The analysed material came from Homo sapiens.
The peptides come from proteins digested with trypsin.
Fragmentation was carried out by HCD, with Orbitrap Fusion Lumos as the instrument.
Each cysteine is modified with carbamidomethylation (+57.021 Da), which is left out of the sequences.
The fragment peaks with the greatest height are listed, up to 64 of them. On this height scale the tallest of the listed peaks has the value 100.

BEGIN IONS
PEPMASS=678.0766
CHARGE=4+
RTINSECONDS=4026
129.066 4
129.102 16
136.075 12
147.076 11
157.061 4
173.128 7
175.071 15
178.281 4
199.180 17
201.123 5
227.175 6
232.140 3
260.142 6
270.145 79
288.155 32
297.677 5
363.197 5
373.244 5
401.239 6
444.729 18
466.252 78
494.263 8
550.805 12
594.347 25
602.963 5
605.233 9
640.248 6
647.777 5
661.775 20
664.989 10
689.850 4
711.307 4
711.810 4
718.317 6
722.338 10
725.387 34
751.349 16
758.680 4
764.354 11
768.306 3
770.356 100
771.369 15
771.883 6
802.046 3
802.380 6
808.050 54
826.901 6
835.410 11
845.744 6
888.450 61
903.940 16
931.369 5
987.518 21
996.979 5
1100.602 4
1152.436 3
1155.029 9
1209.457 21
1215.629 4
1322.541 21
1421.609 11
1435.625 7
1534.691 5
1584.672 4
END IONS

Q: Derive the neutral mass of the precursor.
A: 2708.277 Da, which is the difference m/z − 1.00728 multiplied by 4.

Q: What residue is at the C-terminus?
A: Arginine (R)

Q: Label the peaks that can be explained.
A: imm Y 136.075, a2 147.076, b2-H2O 157.061, internal SL-CO 173.128, b2 175.071, internal LL-CO 199.180, internal SL 201.123, internal LL 227.175, y2 232.140, internal MK 260.142, b3-H2O 270.145, b3 288.155, y5²⁺ 297.677, y6²⁺ 363.197, a4 373.244, b4 401.239, y7²⁺ 444.729, y4 466.252, y8²⁺ 494.263, y9²⁺ 550.805, y5 594.347, y14³⁺ 602.963, y15³⁺ 664.989, y11²⁺ 689.850, y17³⁺ 722.338, y6 725.387, y18³⁺ 751.349, y19³⁺ 770.356, y20³⁺ 808.050, y13-NH3²⁺ 826.901, y13²⁺ 835.410, y7 888.450, y14²⁺ 903.940, y8 987.518, y15²⁺ 996.979, y9 1100.602, y19²⁺ 1155.029, y10 1215.629

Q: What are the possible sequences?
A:
1. SSLLGSGDWHQYYDIVYMKPHGR [almost certain, 99%]

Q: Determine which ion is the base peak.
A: m/z 770.356 corresponds to y19³⁺, i.e. the last 19 residues (GSGDWHQYYDIVYMKPHGR), charge 3+.

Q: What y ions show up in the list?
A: y2, y4, y5, y6, y7, y8, y9, y10, y11, y13, y14, y15, y17, y18, y19 and y20.

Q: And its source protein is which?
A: E3 ubiquitin-protein ligase RNF213 (RNF213, Q63HN8), residues 484 to 506.

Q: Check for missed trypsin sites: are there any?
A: The peptide contains none.